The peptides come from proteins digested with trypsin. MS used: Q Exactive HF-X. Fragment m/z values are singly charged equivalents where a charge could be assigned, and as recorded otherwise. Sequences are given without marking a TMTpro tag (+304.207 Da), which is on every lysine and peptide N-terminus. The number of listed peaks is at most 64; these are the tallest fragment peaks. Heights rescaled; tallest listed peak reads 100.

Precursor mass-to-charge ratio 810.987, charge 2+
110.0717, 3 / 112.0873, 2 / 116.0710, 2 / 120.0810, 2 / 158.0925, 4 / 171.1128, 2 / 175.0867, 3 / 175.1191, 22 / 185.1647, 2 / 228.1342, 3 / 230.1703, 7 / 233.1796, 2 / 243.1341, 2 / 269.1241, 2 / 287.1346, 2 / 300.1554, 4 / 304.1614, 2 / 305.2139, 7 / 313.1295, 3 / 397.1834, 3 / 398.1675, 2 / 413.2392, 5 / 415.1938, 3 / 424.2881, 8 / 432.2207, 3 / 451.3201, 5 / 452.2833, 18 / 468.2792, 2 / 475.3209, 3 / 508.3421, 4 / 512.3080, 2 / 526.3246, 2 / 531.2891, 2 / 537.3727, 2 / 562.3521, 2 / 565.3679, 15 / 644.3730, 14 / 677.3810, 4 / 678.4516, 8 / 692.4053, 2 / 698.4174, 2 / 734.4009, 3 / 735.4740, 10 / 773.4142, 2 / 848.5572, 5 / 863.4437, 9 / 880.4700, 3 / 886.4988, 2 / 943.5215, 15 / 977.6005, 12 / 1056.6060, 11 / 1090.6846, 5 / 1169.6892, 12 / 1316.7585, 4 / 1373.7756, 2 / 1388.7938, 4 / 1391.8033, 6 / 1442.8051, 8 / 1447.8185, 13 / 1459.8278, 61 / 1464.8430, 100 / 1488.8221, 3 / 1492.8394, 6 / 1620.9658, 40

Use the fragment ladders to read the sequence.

The precursor at m/z 810.987, charge 2+, has a neutral mass of 1619.959 Da.

y ions, from the C-terminus, starting at water plus a proton (19.018):
y1 175.1191: +156.1013 = R
y2 304.1614: +129.0423 = E
y3 432.2207: +128.0593 = Q
y4 531.2891: +99.0684 = V
y5 644.3730: +113.0839 = L/I
y6 773.4142: +129.0412 = E
y7 886.4988: +113.0846 = L/I
y8 943.5215: +57.0227 = G
y9 1056.6060: +113.0845 = L/I
y10 1169.6892: +113.0832 = L/I
Mass difference, last y ion to MH+: 451.28 = F with the terminal +304.21

b series from the N-terminal end, starting value H+ (1.007):
b1 452.2833: +451.2760 = F with the terminal +304.21
b2 565.3679: +113.0846 = L/I
b3 678.4516: +113.0837 = L/I
b4 735.4740: +57.0224 = G
b5 848.5572: +113.0832 = L/I
b6 977.6005: +129.0433 = E
b7 1090.6846: +113.0841 = L/I

The peptide comes out as FLIGLELVQER, calculated mass 1619.957 Da. The masses do not tell L from I, so that choice is not read from the ladders.

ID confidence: 99%
Matched peaks:
R-NH3 immonium	112.0873
F immonium	120.0810
y1-NH3	158.0925
y1	175.1191
y2-NH3	287.1346
GLE internal	300.1554
y2	304.1614
intact tag	305.2139
IGLE internal	413.2392
y3-NH3	415.1938
a1	424.2881
y3	432.2207
b1	452.2833
y4	531.2891
a2	537.3727
b2	565.3679
y5	644.3730
b3	678.4516
b4	735.4740
y6	773.4142
b5	848.5572
y7	886.4988
y8	943.5215
b6	977.6005
y9	1056.6060
b7	1090.6846
y10	1169.6892
precursor	1620.9658